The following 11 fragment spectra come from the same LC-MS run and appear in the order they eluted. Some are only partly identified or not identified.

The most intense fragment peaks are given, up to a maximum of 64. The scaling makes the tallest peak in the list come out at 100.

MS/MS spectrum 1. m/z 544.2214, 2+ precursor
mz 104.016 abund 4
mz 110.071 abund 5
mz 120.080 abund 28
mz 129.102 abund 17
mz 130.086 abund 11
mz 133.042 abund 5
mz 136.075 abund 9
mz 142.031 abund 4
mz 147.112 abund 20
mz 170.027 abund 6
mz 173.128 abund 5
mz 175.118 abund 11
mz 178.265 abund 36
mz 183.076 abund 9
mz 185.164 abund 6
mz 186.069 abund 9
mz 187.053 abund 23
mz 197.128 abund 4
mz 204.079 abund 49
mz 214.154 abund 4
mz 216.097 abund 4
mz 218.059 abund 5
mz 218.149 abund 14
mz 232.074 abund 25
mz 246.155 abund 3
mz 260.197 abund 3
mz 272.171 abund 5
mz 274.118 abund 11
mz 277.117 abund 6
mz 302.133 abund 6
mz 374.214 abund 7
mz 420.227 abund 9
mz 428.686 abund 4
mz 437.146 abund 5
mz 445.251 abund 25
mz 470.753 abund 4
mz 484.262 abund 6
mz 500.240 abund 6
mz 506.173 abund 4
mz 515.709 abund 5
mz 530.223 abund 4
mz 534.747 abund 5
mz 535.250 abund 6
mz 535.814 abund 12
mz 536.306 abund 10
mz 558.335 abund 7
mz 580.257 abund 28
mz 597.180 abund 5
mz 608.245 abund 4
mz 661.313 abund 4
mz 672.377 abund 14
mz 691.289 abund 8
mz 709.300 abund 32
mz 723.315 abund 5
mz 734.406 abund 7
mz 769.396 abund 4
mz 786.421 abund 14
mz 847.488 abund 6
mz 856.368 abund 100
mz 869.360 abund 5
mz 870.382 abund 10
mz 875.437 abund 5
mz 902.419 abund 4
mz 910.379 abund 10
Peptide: unidentified

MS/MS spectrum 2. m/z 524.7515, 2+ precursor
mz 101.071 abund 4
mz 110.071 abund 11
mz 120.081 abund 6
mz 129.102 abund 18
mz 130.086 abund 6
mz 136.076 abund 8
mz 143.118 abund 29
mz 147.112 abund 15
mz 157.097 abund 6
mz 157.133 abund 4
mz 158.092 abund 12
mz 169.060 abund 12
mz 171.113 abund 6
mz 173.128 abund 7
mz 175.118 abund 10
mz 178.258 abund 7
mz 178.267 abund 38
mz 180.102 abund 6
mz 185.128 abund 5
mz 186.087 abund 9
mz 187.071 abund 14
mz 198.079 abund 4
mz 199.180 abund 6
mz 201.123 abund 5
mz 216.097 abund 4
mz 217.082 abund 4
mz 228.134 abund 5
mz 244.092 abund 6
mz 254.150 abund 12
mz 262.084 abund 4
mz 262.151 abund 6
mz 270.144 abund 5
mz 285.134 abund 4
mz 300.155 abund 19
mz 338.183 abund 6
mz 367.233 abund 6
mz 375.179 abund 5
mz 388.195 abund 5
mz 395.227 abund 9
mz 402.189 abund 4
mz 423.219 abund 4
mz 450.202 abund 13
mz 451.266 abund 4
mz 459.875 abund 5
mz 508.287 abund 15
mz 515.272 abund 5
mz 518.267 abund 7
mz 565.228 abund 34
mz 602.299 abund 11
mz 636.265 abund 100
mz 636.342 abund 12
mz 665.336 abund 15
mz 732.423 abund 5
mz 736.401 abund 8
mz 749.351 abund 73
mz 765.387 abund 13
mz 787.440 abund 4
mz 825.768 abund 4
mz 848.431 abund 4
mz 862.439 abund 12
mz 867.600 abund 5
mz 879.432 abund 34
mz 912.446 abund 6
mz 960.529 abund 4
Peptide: EGILADC[Carbamidomethyl]E[Methyl]K
P(correct): 90%
Fragment assignments:
* 129.102 = y1-H2O
* 130.086 = y1-NH3
* 143.118 = int(GI-CO)
* 147.112 = y1
* 157.133 = int(LA-CO)
* 169.060 = b2-H2O
* 171.113 = int(GI)
* 185.128 = int(LA)
* 187.071 = b2
* 300.155 = b3
* 375.179 = y6²⁺
* 395.227 = b4-H2O
* 450.202 = y3
* 565.228 = y4
* 636.265 = y5
* 749.351 = y6
* 862.439 = y7

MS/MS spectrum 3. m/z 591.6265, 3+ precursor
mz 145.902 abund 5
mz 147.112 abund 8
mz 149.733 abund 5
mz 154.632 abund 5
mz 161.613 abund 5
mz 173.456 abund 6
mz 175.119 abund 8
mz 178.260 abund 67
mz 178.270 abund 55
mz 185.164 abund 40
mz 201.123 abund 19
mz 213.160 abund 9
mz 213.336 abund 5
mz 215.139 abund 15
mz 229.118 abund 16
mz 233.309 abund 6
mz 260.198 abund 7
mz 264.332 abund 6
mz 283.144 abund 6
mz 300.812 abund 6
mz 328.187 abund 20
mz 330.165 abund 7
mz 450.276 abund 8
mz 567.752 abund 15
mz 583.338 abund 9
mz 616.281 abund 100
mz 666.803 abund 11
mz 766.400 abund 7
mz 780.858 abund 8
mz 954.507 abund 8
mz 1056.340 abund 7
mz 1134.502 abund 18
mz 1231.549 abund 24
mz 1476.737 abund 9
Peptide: VIDLTPPWE[Methyl]HYC[Carbamidomethyl]TK
P(correct): 35%
Fragment assignments:
* 147.112 = y1
* 185.164 = a2
* 201.123 = int(ID-CO)
* 213.160 = b2
* 215.139 = int(LT)
* 229.118 = int(ID)
* 328.187 = b3
* 330.165 = int(DLT)
* 567.752 = y8²⁺
* 616.281 = y9²⁺
* 666.803 = y10²⁺
* 780.858 = y12²⁺
* 1134.502 = y8
* 1231.549 = y9

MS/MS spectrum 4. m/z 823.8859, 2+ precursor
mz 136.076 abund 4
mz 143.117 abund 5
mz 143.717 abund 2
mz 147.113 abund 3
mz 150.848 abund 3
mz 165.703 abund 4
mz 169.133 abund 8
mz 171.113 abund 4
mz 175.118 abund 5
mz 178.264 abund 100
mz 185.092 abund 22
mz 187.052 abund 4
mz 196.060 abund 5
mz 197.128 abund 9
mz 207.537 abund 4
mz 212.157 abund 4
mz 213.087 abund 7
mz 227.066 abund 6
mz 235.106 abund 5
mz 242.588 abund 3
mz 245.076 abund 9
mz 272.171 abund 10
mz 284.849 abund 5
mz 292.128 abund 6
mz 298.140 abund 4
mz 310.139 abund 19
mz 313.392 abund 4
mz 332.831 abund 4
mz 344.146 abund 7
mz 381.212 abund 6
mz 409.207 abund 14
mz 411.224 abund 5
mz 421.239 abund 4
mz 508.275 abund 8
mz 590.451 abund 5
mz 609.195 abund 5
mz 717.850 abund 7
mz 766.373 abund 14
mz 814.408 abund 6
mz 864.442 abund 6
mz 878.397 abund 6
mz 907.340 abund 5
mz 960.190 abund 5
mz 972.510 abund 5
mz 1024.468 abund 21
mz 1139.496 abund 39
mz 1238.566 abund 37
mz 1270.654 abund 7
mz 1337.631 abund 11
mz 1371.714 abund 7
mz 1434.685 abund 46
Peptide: DPPVVDC[Carbamidomethyl]TC[Propionamide]FGLPR
P(correct): 70%
Fragment assignments:
* 143.117 = int(GL-CO)
* 169.133 = int(PV-CO)
* 171.113 = int(GL)
* 175.118 = y1
* 185.092 = a2
* 197.128 = int(PV)
* 213.087 = b2
* 272.171 = y2
* 292.128 = b3-H2O
* 310.139 = b3
* 381.212 = a4
* 409.207 = b4
* 411.224 = int(PVVD)
* 508.275 = b5
* 717.850 = y12²⁺
* 766.373 = y13²⁺
* 864.442 = y7
* 1024.468 = y8
* 1139.496 = y9
* 1238.566 = y10
* 1337.631 = y11
* 1434.685 = y12

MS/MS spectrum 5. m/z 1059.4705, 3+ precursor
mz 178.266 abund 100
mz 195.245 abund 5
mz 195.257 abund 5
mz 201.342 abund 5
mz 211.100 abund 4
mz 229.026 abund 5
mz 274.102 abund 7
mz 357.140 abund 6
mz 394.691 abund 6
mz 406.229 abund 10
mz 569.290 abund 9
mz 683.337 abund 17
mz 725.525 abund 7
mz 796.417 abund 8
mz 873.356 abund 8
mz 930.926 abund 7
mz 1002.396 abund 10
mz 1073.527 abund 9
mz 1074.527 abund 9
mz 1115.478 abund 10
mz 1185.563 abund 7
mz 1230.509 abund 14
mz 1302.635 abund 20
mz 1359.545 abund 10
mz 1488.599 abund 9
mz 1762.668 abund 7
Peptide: C[Carbamidomethyl]GFIHE[Methyl]DELDEETGDITQNYINYGTTK
P(correct): 20%
Lower-ranked matches: C[Carbamidomethyl]GFIHED[Methyl]ELDEETGDITQNYINYGTTK 15%
Fragment assignments, assuming the first:
* 274.102 = int(TGD)
* 406.229 = y4
* 569.290 = y5
* 683.337 = y6
* 796.417 = y7
* 873.356 = b7
* 1002.396 = b8
* 1073.527 = y9
* 1074.527 = y9 13C
* 1115.478 = b9
* 1230.509 = b10
* 1302.635 = y11
* 1359.545 = b11
* 1488.599 = b12

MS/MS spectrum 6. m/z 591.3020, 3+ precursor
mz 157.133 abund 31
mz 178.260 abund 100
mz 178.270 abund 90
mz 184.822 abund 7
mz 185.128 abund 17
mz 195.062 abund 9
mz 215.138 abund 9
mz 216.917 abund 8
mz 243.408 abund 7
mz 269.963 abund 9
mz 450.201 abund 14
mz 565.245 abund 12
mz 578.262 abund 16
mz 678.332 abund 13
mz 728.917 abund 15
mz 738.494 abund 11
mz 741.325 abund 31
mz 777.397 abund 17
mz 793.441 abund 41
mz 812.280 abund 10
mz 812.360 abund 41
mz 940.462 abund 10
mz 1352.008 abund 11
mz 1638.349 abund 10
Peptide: LALTTAEFLAYQC[Carbamidomethyl]E[Methyl]K
P(correct): 40%
Fragment assignments:
* 157.133 = a2
* 185.128 = b2
* 450.201 = y3
* 578.262 = y4
* 741.325 = y5
* 812.360 = y6

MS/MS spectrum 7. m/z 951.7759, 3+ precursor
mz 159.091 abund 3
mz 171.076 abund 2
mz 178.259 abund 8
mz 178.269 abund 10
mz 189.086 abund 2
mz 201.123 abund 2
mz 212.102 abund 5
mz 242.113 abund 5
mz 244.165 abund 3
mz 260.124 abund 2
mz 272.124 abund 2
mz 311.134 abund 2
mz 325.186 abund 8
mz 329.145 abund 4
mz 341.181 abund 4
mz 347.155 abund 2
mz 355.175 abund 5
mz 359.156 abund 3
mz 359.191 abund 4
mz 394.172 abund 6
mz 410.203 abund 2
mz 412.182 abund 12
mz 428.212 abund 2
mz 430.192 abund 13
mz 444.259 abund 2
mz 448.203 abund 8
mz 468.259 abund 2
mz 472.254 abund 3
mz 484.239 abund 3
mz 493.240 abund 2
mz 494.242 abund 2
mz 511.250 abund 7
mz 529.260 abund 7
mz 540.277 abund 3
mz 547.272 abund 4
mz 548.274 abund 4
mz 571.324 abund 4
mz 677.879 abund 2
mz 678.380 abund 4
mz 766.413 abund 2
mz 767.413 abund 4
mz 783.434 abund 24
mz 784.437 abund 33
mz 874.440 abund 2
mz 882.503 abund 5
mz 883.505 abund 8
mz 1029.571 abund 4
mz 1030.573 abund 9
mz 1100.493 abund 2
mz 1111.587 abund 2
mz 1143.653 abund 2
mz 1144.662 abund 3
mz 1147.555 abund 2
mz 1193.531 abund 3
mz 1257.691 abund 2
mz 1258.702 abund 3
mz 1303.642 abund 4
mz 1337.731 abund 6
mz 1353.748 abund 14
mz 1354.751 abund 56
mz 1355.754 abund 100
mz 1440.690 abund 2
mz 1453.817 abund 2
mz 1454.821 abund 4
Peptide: PAWLWGAEMGANEHGVC[Carbamidomethyl]IANEAVNTR
P(correct): 80%
Fragment assignments:
* 159.091 = immonium W
* 355.175 = b3
* 468.259 = b4
* 472.254 = y4-NH3
* 874.440 = y8
* 1100.493 = y21²⁺
* 1147.555 = y10
* 1193.531 = y22²⁺
* 1303.642 = y12
* 1440.690 = y13

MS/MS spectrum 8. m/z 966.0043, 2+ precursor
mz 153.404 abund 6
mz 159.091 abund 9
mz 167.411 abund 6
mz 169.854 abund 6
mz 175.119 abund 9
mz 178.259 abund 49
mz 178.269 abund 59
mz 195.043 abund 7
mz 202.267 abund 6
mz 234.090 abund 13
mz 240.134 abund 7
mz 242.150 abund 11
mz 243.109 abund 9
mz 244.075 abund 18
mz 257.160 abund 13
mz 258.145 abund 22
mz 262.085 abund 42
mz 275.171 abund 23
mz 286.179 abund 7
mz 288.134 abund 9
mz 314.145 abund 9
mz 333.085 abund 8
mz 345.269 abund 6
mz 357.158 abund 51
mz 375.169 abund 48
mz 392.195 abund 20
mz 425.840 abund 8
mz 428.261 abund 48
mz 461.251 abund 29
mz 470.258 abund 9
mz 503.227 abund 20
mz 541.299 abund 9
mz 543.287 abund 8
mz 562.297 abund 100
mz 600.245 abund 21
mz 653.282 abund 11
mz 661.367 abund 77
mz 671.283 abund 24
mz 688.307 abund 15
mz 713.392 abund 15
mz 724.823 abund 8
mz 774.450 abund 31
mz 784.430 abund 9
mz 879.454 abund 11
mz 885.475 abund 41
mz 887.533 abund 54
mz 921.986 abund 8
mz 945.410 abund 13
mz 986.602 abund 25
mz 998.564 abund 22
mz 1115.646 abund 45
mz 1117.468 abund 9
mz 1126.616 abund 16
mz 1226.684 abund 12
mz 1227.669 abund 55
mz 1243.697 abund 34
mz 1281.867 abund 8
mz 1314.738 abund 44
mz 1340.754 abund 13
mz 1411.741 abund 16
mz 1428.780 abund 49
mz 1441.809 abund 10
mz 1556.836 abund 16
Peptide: C[Propionamide]SLQNAQEVLIVTWQK
P(correct): 75%
Fragment assignments:
* 159.091 = immonium W
* 234.090 = a2
* 242.150 = int(LQ)
* 243.109 = int(QN)
* 244.075 = b2-H2O
* 257.160 = y2-H2O
* 258.145 = y2-NH3
* 262.085 = b2
* 275.171 = y2
* 288.134 = int(TW)
* 314.145 = int(QNA)
* 357.158 = b3-H2O
* 375.169 = b3
* 461.251 = y3
* 470.258 = int(QEVL)
* 503.227 = b4
* 562.297 = y4
* 600.245 = b5-NH3
* 661.367 = y5
* 671.283 = b6-NH3
* 688.307 = b6
* 774.450 = y6
* 887.533 = y7
* 945.410 = b8
* 986.602 = y8
* 1115.646 = y9
* 1226.684 = y10-NH3
* 1243.697 = y10
* 1314.738 = y11
* 1428.780 = y12
* 1556.836 = y13

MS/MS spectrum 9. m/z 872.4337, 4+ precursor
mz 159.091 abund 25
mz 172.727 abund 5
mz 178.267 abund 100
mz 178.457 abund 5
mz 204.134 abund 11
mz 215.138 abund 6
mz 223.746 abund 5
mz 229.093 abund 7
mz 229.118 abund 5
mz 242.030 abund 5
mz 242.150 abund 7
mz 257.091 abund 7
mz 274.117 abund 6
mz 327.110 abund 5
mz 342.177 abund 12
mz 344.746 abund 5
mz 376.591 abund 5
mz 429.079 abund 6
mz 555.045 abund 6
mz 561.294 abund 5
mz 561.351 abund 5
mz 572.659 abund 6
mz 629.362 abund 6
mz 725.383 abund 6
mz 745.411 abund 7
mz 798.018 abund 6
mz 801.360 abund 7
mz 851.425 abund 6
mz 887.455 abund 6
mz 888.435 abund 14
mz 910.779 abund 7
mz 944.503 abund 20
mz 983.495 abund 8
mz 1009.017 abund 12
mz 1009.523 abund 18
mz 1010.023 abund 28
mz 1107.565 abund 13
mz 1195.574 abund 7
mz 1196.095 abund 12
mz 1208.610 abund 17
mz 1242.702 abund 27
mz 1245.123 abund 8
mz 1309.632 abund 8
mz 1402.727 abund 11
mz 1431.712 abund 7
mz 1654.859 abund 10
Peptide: WSGPLSLQEVDEQPQ[Deamidated]HPLHVTYAGAALDELGK
P(correct): 70%
Lower-ranked matches: WSGPLSLQEVDEQ[Deamidated]PQHPLHVTYAGAALDELGK 15%
Fragment assignments, assuming the first:
* 159.091 = immonium W
* 204.134 = y2
* 274.117 = b2
* 561.294 = y5
* 745.411 = y7
* 851.425 = b8-H2O
* 887.455 = y17-H2O²⁺
* 944.503 = y10
* 1009.523 = y19²⁺
* 1010.023 = y19²⁺ 13C
* 1107.565 = y11
* 1195.574 = y22²⁺
* 1208.610 = y12
* 1245.123 = y23²⁺
* 1309.632 = y24²⁺
* 1654.859 = y16

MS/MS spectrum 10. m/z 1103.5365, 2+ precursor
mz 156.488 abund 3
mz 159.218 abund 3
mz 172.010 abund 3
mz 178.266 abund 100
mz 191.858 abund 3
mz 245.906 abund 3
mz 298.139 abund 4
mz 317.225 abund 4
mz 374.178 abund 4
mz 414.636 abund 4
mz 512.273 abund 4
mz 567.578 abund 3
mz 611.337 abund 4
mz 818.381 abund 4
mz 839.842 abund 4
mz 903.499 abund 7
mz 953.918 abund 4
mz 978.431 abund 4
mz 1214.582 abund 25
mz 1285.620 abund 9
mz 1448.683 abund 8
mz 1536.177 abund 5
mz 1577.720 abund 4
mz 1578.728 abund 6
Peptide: DVTLTVEYAPALDSVGC[Carbamidomethyl]PE[Methyl]R
P(correct): 35%
Fragment assignments:
* 298.139 = b3-H2O
* 512.273 = b5-H2O
* 611.337 = b6-H2O
* 818.381 = y7
* 1214.582 = y11
* 1285.620 = y12
* 1448.683 = y13
* 1577.720 = y14
* 1578.728 = y14 13C

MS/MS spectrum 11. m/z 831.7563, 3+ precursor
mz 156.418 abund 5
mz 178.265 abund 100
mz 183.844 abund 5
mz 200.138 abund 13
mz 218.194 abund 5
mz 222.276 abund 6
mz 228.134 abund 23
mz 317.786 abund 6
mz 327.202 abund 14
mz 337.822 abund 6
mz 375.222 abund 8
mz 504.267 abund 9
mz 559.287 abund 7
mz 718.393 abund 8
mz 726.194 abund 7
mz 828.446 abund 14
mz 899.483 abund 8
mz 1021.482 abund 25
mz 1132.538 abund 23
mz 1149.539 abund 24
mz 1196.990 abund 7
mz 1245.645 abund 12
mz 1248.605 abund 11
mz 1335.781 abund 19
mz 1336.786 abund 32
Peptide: AGVLSQADYLNLVQC[Carbamidomethyl]E[Methyl]TLEDLK
P(correct): 40%
Fragment assignments:
* 200.138 = a3
* 228.134 = b3
* 327.202 = int(NLV)
* 375.222 = y3
* 504.267 = y4
* 718.393 = y6
* 1021.482 = y8
* 1149.539 = y9
* 1245.645 = b12
* 1248.605 = y10

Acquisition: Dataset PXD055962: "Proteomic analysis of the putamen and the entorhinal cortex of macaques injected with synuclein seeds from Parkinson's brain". Recorded for this sample: organism: Papio (baboon). Protein cleavage by trypsin. Recorded with HCD fragmentation (instrument: Orbitrap Fusion Lumos).